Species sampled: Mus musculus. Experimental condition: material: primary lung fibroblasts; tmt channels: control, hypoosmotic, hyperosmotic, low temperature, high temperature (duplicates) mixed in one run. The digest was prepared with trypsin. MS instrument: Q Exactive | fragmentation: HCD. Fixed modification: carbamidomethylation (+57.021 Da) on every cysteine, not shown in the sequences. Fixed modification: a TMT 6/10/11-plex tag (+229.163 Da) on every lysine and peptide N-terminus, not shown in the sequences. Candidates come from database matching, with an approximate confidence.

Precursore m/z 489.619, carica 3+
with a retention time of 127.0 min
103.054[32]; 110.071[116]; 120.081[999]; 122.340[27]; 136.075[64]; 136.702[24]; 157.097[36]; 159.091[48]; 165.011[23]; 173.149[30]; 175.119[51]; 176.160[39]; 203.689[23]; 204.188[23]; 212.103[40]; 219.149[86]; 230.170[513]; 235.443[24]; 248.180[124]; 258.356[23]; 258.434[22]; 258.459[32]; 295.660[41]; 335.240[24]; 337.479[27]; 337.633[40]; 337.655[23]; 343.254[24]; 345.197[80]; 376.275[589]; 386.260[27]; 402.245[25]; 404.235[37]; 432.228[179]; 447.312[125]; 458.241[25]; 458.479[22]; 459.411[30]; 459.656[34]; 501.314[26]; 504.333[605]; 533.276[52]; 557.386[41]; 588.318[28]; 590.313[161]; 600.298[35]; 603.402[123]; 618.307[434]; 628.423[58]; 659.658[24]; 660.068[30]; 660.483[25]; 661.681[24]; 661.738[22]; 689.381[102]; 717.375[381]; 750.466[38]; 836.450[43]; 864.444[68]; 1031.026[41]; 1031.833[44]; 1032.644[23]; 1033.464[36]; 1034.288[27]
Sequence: DSWVFVGAK (confidence 0.99)
Modifications: only the fixed ones | Calculated monoisotopic mass: 1465.8335 Da | Cleavages seen: 8 of 8 | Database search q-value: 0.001 | Measured neutral mass: 1465.835 Da
Peak labels:
120.081,immonium F
157.097,int(VG)
159.091,immonium W
230.170,intact tag
345.197,b1
376.275,y1
404.235,a2
432.228,b2
447.312,y2
504.333,y3
590.313,a3
600.298,b3-H2O
603.402,y4
618.307,b3
689.381,a4
717.375,b4
750.466,y5
836.450,a5
864.444,b5